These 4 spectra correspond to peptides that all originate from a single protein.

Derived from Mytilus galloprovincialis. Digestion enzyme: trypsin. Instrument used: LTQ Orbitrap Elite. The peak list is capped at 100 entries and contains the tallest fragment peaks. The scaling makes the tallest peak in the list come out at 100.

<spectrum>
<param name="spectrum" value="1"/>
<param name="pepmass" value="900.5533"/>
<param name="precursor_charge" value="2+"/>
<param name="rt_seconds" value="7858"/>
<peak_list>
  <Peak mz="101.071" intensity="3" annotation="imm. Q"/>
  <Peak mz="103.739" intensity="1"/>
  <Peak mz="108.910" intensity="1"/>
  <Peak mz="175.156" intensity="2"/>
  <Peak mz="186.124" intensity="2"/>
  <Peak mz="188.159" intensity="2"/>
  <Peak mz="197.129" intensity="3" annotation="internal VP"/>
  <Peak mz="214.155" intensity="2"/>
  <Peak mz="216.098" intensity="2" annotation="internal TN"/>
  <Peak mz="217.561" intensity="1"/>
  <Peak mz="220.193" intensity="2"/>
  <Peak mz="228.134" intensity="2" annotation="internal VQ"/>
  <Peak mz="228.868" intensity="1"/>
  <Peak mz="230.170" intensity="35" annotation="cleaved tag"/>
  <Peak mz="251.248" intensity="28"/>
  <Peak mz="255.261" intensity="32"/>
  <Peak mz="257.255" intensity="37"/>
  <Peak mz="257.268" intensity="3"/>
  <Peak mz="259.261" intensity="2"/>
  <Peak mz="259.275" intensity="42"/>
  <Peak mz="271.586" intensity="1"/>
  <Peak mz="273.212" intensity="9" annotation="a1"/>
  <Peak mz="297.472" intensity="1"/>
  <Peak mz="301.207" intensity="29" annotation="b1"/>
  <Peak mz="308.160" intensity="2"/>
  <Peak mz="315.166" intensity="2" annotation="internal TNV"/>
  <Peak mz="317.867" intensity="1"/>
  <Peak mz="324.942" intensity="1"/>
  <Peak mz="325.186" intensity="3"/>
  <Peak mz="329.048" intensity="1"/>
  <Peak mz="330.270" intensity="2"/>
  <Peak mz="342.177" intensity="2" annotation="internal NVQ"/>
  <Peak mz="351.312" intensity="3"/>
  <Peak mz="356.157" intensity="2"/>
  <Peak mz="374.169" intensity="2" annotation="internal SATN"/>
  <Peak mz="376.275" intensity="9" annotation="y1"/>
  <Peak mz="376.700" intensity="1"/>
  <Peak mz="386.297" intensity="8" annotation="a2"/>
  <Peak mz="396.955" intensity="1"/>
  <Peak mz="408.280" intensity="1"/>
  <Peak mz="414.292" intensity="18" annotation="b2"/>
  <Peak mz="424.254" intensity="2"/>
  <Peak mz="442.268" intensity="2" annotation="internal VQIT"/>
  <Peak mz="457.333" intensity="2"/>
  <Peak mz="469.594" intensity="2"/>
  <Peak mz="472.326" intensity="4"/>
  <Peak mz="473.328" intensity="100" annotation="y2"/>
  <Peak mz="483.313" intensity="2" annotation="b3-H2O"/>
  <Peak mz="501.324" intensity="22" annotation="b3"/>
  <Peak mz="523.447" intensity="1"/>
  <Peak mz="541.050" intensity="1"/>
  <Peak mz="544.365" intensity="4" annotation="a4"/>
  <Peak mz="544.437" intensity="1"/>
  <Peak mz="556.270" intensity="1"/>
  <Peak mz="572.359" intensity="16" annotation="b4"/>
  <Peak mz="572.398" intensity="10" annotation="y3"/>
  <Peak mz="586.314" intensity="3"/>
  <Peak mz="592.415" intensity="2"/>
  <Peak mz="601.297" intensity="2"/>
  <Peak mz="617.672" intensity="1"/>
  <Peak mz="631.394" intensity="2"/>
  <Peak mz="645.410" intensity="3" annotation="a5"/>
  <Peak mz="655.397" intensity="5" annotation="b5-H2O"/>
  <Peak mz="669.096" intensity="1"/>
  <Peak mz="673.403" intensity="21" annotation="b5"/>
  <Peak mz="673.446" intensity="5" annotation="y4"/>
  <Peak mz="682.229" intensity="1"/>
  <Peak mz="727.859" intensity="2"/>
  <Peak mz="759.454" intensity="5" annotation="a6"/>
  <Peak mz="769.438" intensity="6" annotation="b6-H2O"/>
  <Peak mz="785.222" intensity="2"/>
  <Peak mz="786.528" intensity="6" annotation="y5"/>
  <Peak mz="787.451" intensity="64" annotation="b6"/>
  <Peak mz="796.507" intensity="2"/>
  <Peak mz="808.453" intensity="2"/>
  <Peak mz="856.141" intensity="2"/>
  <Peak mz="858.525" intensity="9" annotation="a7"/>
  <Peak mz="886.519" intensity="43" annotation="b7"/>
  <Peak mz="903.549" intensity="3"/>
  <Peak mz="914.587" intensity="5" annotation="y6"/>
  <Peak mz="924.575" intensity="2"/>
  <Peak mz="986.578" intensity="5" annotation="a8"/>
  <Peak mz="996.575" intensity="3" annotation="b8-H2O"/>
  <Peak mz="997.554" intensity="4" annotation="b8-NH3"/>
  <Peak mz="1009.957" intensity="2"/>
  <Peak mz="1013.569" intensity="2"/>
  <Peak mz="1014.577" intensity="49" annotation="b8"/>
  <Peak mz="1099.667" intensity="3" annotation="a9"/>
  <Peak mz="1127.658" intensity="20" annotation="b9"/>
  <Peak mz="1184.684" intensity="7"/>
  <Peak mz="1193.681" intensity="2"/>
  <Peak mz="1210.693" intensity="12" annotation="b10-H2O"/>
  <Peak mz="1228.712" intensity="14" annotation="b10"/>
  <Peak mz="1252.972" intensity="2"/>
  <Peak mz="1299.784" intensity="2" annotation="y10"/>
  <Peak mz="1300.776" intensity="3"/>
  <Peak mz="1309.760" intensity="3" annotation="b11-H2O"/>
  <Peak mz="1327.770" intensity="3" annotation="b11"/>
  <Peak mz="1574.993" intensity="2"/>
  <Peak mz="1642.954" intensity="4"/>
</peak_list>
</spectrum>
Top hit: (tmt)-AISATNVQITVPK(tmt)
Est. probability: 0.99

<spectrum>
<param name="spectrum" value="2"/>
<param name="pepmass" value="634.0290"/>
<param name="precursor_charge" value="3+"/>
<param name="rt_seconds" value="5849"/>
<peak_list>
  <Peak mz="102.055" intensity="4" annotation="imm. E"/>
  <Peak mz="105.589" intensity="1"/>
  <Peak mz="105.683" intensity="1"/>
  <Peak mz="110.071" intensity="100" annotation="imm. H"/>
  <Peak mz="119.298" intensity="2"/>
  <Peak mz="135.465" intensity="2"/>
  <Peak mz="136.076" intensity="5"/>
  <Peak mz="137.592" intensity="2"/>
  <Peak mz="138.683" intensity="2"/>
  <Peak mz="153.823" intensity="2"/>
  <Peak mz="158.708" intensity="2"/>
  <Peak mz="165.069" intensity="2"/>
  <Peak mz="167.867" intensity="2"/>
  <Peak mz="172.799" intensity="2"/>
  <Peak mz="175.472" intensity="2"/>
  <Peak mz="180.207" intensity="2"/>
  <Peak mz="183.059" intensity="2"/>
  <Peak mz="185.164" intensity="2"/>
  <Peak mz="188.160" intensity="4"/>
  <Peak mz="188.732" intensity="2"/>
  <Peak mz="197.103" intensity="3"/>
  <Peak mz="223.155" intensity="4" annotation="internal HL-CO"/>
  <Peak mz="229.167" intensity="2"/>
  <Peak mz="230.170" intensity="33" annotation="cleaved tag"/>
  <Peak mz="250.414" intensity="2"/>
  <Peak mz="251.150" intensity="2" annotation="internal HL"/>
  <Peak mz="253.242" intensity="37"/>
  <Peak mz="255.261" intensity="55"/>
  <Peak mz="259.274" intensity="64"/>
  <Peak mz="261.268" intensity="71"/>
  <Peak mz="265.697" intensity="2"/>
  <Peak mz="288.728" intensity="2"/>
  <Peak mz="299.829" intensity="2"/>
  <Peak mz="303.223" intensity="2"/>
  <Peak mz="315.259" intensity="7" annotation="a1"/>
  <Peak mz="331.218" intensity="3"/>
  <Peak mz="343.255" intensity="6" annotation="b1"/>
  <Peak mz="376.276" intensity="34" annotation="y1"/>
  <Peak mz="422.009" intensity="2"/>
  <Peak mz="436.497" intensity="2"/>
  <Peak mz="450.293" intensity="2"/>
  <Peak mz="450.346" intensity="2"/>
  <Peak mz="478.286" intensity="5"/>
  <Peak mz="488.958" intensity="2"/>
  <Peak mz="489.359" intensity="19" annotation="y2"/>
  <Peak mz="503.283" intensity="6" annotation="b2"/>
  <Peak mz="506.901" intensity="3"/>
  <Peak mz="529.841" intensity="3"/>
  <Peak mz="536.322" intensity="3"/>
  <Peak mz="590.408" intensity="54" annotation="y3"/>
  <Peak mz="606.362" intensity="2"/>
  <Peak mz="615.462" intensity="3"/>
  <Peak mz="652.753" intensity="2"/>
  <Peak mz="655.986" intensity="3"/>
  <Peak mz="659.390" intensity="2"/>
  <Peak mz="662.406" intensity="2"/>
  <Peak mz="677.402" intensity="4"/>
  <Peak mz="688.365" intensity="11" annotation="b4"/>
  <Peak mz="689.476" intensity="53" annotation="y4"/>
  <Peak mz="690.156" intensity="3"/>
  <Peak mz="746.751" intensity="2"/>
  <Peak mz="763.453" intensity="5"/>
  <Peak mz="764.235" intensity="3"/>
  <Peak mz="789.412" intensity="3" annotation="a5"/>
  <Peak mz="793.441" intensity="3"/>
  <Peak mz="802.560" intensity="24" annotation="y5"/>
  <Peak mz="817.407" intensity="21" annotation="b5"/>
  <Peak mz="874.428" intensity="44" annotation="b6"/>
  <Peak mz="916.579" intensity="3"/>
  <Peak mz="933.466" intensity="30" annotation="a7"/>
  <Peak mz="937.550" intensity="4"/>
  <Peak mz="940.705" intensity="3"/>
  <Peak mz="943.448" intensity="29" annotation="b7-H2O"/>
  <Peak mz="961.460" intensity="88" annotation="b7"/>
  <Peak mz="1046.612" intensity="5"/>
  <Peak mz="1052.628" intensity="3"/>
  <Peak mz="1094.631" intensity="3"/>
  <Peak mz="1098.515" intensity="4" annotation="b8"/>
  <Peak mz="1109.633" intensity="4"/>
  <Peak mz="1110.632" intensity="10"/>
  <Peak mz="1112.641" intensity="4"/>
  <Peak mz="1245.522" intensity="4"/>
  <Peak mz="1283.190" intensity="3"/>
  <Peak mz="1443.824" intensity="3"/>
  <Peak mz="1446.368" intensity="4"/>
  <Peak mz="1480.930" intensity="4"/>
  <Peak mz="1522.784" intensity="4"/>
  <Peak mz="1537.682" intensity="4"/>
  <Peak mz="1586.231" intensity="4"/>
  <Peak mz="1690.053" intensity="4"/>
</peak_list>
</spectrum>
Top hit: (tmt)-IC(cam)QGEGSHLVTIK(tmt)
Est. probability: 0.99

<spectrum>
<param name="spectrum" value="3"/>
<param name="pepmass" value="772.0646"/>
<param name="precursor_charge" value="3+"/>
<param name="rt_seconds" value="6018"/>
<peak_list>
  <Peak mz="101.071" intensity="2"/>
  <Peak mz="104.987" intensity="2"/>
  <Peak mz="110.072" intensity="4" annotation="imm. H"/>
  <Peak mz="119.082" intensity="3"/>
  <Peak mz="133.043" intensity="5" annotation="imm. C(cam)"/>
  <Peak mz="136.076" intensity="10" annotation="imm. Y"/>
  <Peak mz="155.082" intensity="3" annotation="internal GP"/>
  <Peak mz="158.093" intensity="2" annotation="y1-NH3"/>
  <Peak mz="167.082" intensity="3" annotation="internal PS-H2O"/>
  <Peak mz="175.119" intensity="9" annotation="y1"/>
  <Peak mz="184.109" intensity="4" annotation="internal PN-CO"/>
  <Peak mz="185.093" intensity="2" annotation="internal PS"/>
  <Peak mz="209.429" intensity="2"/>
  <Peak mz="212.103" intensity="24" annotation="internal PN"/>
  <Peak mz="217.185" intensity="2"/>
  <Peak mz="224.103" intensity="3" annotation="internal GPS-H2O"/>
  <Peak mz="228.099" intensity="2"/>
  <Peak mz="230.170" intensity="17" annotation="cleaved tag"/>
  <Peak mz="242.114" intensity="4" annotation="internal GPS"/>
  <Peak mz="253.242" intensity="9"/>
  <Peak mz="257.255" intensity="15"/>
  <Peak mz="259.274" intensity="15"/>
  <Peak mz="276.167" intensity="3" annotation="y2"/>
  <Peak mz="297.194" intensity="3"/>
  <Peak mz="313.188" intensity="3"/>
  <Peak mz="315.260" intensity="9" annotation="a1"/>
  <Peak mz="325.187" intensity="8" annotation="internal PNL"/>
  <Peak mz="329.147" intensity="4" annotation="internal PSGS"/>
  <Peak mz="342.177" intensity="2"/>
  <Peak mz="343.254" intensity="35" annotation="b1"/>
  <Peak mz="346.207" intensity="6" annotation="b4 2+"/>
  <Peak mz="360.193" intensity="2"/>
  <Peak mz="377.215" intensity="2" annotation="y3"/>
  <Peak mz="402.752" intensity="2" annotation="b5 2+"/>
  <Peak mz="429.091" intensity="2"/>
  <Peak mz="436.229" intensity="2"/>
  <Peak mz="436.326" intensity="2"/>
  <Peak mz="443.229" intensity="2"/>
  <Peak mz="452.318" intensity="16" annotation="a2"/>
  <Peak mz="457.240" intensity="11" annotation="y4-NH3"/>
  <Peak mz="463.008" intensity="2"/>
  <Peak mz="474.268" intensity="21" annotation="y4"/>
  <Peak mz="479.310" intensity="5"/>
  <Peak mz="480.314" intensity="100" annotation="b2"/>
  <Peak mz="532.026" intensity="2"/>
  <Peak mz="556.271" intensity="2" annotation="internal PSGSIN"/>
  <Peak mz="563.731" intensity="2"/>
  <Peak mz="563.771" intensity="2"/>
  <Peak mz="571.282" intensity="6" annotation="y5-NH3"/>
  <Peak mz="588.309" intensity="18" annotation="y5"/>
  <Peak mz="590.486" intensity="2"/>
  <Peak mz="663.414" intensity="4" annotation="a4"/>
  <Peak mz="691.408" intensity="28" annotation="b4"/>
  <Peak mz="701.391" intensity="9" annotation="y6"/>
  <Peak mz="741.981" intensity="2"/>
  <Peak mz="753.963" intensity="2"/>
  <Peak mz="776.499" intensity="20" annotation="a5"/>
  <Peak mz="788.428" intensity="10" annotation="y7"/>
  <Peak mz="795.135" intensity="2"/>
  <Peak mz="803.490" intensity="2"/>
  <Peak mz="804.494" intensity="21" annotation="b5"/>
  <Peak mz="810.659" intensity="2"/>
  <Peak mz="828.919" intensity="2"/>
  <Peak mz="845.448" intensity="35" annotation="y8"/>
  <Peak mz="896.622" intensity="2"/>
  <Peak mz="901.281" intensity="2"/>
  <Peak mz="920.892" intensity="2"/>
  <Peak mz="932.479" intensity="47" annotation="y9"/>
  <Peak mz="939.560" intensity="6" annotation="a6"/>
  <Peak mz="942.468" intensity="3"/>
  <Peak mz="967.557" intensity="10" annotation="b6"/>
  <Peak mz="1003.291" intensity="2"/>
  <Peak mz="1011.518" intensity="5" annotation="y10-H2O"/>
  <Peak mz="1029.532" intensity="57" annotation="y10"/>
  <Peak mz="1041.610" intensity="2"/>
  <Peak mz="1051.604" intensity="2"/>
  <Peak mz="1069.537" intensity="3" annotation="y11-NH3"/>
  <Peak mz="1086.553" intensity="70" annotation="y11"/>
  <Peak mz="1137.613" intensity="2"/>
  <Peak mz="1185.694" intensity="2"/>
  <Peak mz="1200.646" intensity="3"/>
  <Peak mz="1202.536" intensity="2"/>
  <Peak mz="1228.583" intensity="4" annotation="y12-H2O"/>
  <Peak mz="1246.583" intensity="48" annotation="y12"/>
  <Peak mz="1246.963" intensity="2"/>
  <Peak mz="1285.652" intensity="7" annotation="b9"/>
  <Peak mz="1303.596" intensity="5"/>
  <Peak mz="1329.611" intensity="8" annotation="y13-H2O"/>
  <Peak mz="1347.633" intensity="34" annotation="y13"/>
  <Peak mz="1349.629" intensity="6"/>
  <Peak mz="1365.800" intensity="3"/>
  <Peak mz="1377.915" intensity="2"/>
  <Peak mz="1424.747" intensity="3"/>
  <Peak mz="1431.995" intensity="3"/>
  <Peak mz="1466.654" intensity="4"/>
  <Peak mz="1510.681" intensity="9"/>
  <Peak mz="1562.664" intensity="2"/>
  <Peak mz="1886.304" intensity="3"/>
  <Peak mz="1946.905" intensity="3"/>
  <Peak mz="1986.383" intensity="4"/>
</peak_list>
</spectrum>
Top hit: (tmt)-LHPNLYTC(cam)GPSGSINPTTR
Est. probability: 0.99

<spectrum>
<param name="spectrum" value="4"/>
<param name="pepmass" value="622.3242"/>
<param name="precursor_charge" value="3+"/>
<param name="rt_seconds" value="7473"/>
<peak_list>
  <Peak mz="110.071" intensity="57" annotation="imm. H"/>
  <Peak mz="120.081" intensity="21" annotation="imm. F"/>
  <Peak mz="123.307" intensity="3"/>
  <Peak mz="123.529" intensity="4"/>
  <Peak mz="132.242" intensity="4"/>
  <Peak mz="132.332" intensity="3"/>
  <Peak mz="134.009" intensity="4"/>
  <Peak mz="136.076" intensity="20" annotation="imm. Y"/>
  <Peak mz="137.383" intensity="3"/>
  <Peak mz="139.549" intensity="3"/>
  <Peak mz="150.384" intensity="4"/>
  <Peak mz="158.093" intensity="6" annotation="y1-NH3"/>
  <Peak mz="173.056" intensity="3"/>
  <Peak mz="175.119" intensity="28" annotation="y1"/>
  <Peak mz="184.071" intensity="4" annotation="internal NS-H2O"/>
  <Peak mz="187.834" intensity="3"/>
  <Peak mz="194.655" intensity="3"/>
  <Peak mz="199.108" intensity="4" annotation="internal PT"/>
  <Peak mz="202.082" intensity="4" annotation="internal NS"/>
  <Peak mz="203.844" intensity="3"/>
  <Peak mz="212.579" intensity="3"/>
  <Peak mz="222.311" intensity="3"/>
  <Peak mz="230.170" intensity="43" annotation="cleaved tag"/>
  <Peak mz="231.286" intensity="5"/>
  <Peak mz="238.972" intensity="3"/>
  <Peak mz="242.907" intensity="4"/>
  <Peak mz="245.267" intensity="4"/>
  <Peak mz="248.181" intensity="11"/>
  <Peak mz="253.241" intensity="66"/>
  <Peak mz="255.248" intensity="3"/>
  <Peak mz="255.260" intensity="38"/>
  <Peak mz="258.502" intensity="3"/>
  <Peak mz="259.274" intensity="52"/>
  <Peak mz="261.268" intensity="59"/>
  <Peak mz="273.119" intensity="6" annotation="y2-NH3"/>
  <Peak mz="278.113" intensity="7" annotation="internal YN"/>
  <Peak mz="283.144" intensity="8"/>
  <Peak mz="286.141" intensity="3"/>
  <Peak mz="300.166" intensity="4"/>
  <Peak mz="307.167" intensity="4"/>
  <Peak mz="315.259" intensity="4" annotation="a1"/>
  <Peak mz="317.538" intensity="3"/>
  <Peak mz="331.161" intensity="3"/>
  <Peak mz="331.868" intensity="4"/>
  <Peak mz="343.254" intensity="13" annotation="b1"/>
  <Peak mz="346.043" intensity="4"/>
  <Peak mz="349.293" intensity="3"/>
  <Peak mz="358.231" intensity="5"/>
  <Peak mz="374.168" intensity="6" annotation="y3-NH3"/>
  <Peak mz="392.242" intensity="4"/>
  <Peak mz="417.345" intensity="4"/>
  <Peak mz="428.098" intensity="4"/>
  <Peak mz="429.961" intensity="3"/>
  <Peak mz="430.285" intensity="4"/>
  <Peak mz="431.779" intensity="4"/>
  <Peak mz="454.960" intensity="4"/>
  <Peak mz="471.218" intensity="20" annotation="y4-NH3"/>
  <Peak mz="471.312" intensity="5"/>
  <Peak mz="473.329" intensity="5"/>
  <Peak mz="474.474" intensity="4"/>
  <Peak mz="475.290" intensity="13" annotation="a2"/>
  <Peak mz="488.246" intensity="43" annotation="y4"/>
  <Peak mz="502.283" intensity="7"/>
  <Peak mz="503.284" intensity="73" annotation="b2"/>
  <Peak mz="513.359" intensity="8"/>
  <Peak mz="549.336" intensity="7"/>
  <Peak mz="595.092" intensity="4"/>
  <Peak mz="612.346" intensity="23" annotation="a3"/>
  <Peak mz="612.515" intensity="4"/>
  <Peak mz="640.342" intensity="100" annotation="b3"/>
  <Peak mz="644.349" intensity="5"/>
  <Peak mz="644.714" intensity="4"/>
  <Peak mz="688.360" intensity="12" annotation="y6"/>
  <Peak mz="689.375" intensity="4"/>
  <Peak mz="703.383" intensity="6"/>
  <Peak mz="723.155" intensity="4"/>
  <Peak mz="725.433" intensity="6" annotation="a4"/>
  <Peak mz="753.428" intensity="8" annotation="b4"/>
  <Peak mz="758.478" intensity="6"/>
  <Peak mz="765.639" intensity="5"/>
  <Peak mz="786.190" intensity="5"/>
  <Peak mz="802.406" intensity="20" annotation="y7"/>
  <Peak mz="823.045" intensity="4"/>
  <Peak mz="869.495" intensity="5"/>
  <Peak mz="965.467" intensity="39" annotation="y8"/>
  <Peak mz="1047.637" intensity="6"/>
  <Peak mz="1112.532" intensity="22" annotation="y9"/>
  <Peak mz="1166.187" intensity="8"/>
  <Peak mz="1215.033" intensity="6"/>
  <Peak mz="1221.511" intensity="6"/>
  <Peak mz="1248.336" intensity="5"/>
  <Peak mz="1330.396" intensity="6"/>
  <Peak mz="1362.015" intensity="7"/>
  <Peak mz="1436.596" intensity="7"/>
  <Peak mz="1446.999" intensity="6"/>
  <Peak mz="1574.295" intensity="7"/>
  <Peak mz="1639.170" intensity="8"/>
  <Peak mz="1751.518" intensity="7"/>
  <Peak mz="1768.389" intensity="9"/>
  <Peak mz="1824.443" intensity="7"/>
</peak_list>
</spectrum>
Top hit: (tmt)-LC(cam)HIFYNSIPTDR
Est. probability: 0.99

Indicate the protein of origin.
Uncharacterized protein (MGAL_10B087800, A0A8B6HRU8).